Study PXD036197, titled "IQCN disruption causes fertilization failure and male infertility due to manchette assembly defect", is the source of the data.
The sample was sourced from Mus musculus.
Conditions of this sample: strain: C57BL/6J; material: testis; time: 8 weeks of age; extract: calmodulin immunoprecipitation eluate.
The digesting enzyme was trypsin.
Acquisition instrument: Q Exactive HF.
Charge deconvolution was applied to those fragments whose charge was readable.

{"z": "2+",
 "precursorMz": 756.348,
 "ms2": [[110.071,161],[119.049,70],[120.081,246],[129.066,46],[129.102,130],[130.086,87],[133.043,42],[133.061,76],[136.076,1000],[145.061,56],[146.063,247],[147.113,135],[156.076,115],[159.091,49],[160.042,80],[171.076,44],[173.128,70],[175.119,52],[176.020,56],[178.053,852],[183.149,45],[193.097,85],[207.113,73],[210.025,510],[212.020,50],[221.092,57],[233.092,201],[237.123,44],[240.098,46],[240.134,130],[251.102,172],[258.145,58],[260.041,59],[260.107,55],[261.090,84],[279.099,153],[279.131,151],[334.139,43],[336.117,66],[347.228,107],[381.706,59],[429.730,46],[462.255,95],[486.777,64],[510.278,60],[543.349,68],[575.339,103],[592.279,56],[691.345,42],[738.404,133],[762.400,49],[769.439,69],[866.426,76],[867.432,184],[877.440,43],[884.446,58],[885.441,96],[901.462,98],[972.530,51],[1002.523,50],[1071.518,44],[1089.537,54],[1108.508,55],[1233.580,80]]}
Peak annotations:
y1 +K: 147.113
y3 +SL: 347.228
y4 +D: 462.255
y5 +L: 575.339
y6 +Y: 738.404
y7 +Y: 901.462
y8 +T: 1002.523
y9 +S: 1089.537
y11 +GS: 1233.580
b2 +YD: 279.099
b3 +G: 336.117
y1-H2O: 129.102
y1-NH3: 130.086
y7-NH3: 884.446
y9-H2O: 1071.518
b2-H2O: 261.090
a2: 251.102
Y immonium: 136.076
Hits:
1. YDGSSTYYLDSLK, probability 99%
PTMs: none | Source protein: Immunoglobulin heavy variable 5-16 (Ighv5-16, A0A0B4J1P4) | Protein positions: 72-84 | Observed mass: 1510.681 Da | Cleavage: one end was not made by the enzyme